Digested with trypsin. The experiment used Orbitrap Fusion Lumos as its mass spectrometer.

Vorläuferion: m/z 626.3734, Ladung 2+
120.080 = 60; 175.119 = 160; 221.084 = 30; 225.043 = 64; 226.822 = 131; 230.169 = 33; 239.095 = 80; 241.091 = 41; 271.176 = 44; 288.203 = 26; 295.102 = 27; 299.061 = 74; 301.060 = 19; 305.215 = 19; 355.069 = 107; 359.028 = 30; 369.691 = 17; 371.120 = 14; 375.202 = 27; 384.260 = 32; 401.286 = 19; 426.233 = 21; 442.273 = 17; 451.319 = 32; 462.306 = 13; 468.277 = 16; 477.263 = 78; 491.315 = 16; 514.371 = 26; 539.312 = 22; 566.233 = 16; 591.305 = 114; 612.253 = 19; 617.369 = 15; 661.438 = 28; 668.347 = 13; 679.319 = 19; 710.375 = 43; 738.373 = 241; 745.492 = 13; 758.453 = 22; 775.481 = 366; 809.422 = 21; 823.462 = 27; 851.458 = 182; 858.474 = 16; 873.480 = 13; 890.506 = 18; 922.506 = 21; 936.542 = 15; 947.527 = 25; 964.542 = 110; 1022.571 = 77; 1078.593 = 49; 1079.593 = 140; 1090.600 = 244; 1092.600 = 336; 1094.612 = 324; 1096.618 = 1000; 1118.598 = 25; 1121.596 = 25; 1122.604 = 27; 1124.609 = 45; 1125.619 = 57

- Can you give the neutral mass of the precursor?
  Applying (m/z − 1.00728) × 2 yields 1250.732 Da.

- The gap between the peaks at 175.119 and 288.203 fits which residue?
  The interval measures 113.084 and matches leucine or isoleucine (L/I), residue mass 113.084.

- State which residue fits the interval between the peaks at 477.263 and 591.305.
  Observed difference: 114.042. Matching residue: asparagine (N). Residue mass: 114.043.

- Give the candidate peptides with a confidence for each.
  * (+304.21)-GDNFLLIR 99%

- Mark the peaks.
  175.12 [y1]; 288.20 [y2]; 401.29 [y3]; 514.37 [y4]; 661.44 [y5]; 775.48 [y6]; 890.51 [y7]; 477.26 [b2]; 591.31 [b3]; 738.37 [b4]; 851.46 [b5]; 964.54 [b6]; 271.18 [y2-NH3]; 384.26 [y3-NH3]; 758.45 [y6-NH3]; 873.48 [y7-NH3]; 710.38 [a4]; 823.46 [a5]; 936.54 [a6]; 617.37 [prec-H2O^2]; 375.20 [internal NFL]; 120.08 [Imm-F]; 305.22 [cleaved tag]

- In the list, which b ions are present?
  b2, b3, b4, b5 and b6.

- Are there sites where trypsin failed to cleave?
  None present.

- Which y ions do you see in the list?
  y1, y2, y3, y4, y5, y6 and y7.

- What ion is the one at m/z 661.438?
  The peak at m/z 661.438 is the ion y5, which here means the last 5 residues (FLLIR), charge 1+.